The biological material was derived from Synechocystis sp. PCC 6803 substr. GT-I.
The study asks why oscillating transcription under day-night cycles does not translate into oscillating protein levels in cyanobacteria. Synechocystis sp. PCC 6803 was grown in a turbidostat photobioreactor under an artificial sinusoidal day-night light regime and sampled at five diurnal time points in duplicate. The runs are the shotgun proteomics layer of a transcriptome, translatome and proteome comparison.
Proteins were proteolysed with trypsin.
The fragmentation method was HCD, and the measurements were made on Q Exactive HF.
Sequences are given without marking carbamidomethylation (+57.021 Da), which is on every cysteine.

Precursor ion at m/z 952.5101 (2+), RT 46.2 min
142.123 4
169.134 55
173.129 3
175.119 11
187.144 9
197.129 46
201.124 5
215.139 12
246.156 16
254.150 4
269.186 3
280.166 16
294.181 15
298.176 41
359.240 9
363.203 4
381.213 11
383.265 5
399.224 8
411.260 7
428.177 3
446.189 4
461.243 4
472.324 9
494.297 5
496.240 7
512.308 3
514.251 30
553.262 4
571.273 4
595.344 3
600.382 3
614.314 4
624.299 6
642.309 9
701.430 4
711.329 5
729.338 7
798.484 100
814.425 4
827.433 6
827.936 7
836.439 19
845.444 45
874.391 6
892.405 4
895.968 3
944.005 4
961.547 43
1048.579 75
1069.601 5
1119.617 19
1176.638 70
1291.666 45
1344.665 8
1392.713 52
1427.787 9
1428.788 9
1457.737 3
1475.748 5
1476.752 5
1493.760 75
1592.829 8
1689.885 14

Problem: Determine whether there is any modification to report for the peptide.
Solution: No modifications to list.

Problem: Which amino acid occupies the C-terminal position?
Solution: The residue is arginine (R).

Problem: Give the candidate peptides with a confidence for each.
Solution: LTPVTTDGASYPTQLIAR
Probability correct: 0.99
Runners-up: -

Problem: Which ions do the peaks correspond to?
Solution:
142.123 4 ?
169.134 55 ?
173.129 3 int(VT-CO)
175.119 11 y1
187.144 9 a2
197.129 46 b2-H2O
201.124 5 int(VT)
215.139 12 b2
246.156 16 y2
254.150 4 ?
269.186 3 ?
280.166 16 int(TPV-H2O)
294.181 15 b3-H2O
298.176 41 int(TPV)
359.240 9 y3
363.203 4 ?
381.213 11 ?
383.265 5 a4
399.224 8 int(TPVT)
411.260 7 b4
428.177 3 ?
446.189 4 ?
461.243 4 ?
472.324 9 y4
494.297 5 b5-H2O
496.240 7 ?
512.308 3 b5
514.251 30 int(PVTTD)
553.262 4 ?
571.273 4 int(PVTTDG)
595.344 3 b6-H2O
600.382 3 y5
614.314 4 ?
624.299 6 ?
642.309 9 ?
701.430 4 y6
711.329 5 ?
729.338 7 ?
798.484 100 y7
814.425 4 ?
827.433 6 ?
827.936 7 ?
836.439 19 y16-H2O^2
845.444 45 y16^2
874.391 6 ?
892.405 4 ?
895.968 3 y17^2
944.005 4 precursor-NH3^2
961.547 43 y8
1048.579 75 y9
1069.601 5 ?
1119.617 19 y10
1176.638 70 y11
1291.666 45 y12
1344.665 8 ?
1392.713 52 y13
1427.787 9 ?
1428.788 9 ?
1457.737 3 ?
1475.748 5 y14-H2O
1476.752 5 y14-H2O M+1
1493.760 75 y14
1592.829 8 y15
1689.885 14 y16